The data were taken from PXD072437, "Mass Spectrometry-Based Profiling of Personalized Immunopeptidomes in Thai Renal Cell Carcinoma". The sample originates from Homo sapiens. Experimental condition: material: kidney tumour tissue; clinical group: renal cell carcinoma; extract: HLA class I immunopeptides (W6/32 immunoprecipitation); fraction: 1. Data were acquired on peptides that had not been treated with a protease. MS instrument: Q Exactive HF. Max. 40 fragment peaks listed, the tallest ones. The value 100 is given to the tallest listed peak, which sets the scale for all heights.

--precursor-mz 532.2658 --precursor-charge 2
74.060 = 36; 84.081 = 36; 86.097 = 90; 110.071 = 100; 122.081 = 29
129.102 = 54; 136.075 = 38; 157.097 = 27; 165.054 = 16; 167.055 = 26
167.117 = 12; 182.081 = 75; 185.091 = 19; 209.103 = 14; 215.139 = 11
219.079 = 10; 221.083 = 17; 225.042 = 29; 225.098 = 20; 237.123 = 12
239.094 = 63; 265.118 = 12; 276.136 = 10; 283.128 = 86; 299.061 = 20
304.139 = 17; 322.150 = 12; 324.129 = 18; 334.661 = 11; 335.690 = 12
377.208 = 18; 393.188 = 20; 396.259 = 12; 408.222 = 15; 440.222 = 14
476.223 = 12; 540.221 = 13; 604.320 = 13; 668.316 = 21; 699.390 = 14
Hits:
* PSHAM(+15.99)KITY, 99%
Modified residues: oxidation on M5
Chemical formula: C47H74N12O14S
Error: +0.2 ppm
Bond coverage: 7 of 8
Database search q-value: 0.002
From protein: U2 small nuclear ribonucleoprotein B'' (SNRPB2, P08579)
Organism: Homo sapiens
Residues the ladder does not order: P1-S2
Ion assignments: 110.071 [imm(H)], 86.097 [imm(L/I)], 283.128 [y2+], 182.081 [y1+], 136.075 [imm(Y)], 74.060 [imm(T)], 84.081 [imm(K-NH3)], 157.097 [a2+], 668.316 [b6+], 393.188 [b4+], 225.098 [internal SH], 185.091 [b2+], 304.139 [b3-H2O+], 408.222 [y7-CH4SO++], 209.103 [internal HA], 440.222 [y7++], 540.221 [b5+], 604.320 [b6-CH4SO+], 265.118 [y2-H2O+], 322.150 [b3+], 476.223 [b5-CH4SO+], 215.139 [internal IT], 334.661 [b6++], 219.079 [internal AM(+15.99)], 276.136 [internal M(+15.99)K]